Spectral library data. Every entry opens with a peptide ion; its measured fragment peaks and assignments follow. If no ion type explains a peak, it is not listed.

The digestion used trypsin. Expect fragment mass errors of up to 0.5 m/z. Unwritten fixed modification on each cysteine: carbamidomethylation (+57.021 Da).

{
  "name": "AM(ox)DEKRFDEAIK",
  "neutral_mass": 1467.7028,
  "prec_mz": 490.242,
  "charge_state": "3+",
  "mz": [334.09,374.32,466.74,504.05,568.51,605.48,626.25,662.08,699.58],
  "intensity": [3.07,4.91,34.65,41.45,14.55,24.46,100.00,42.24,6.05],
  "assignment": ["b3","b6²⁺","y11³⁺","y8²⁺","y9²⁺","b10²⁺","y10²⁺","b11²⁺","y11²⁺"]
}
ID confidence: 99%